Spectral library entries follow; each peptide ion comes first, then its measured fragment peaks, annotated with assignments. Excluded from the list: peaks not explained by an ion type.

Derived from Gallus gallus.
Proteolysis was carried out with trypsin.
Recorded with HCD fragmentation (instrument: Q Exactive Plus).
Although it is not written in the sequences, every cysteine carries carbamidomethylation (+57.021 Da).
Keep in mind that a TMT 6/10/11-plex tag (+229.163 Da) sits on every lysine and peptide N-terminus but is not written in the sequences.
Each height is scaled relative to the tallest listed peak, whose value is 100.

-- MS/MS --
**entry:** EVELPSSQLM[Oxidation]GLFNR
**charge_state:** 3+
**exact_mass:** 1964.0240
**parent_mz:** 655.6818
* (101.071,9) <Q immonium>
* (102.055,8) <E immonium>
* (120.081,24) <F immonium>
* (158.092,10) <y(1)-NH3>
* (175.119,35) <y(1)>
* (230.170,31) <cleaved tag>
* (359.211,12) <b(1)>
* (400.179,6) <internal PSSQ>
* (436.230,17) <y(3)>
* (458.279,17) <b(2)>
* (532.280,6) <y(4)-NH3>
* (559.327,9) <a(3)>
* (587.321,100) <b(3)>
* (606.334,41) <y(5)>
* (689.370,34) <y(6)-CH4SO>
* (700.405,100) <b(4)>
* (753.366,19) <y(6)>
* (802.455,25) <y(7)-CH4SO>
* (866.456,11) <y(7)>
* (884.490,12) <b(6)>
* (953.517,6) <b(7)-H2O>
* (1099.578,6) <b(8)>
Estimated confidence: very high

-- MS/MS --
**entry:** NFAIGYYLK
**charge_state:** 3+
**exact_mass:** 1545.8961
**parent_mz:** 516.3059
* (120.080,8) <F immonium>
* (136.075,100) <Y immonium>
* (193.097,6) <internal GY-CO>
* (221.090,3) <internal GY>
* (230.169,15) <cleaved tag>
* (344.212,12) <b(1)>
* (376.274,64) <y(1)>
* (463.288,5) <a(2)>
* (489.358,45) <y(2)>
* (491.280,22) <b(2)>
* (534.319,6) <a(3)>
* (562.317,40) <b(3)>
* (647.403,3) <a(4)>
* (652.419,20) <y(3)>
* (675.398,11) <b(4)>
* (732.421,39) <b(5)>
* (867.489,9) <a(6)>
* (872.496,4) <y(5)>
* (895.484,11) <b(6)>
Estimated confidence: very high

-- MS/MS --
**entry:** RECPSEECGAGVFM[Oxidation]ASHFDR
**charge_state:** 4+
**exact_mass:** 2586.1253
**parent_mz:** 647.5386
* (110.071,13) <H immonium>
* (112.087,4) <R-NH3 immonium>
* (120.081,54) <F immonium>
* (133.043,4) <C(cam) immonium>
* (175.119,33) <y(1)>
* (225.099,6) <internal SH>
* (230.170,17) <cleaved tag>
* (287.639,12) <y(4)++>
* (331.158,5) <y(5)++>
* (437.212,14) <y(3)>
* (481.729,8) <y(8)-CH4SO++>
* (494.738,10) <b(6)++>
* (513.729,5) <y(8)++>
* (559.259,12) <b(7)++>
* (574.273,11) <y(4)>
* (639.270,11) <b(8)++>
* (658.314,4) <b(3)-NH3>
* (661.306,19) <y(5)>
* (667.786,49) <b(9)++>
* (703.303,33) <b(10)++>
* (722.807,4) <b(11)-H2O++>
* (731.815,100) <b(11)++>
* (781.349,36) <b(12)++>
* (815.374,20) <y(7)-CH4SO>
* (854.884,8) <b(13)++>
* (879.382,7) <y(7)>
* (962.444,19) <y(8)-CH4SO>
* (1026.445,4) <y(8)>
* (1117.513,4) <b(7)>
* (1462.609,4) <b(11)>
Estimated confidence: very high

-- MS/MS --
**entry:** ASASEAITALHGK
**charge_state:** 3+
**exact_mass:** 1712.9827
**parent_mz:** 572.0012
* (102.055,6) <E immonium>
* (110.071,51) <H immonium>
* (173.092,3) <internal TA>
* (230.170,20) <cleaved tag>
* (251.150,5) <internal LH>
* (273.212,2) <a(1)>
* (285.681,52) <y(3)++>
* (301.207,4) <b(1)>
* (342.223,6) <y(4)++>
* (376.275,13) <y(1)>
* (377.742,3) <y(5)++>
* (388.238,3) <b(2)>
* (428.265,6) <y(6)++>
* (433.296,100) <y(2)>
* (459.272,6) <b(3)>
* (528.295,4) <b(4)-H2O>
* (546.307,9) <b(4)>
* (565.992,3) <prec-H2O+++>
* (570.355,57) <y(3)>
* (647.354,6) <a(5)>
* (657.333,3) <b(5)-H2O>
* (675.349,50) <b(5)>
* (683.435,15) <y(4)>
* (718.389,6) <a(6)>
* (746.385,74) <b(6)>
* (754.477,10) <y(5)>
* (831.471,3) <a(7)>
* (855.524,11) <y(6)>
* (859.470,21) <b(7)>
* (942.508,11) <b(8)-H2O>
* (960.516,12) <b(8)>
* (1013.546,10) <b(9)-H2O>
* (1031.559,10) <b(9)>
* (1144.645,6) <b(10)>
Estimated confidence: very high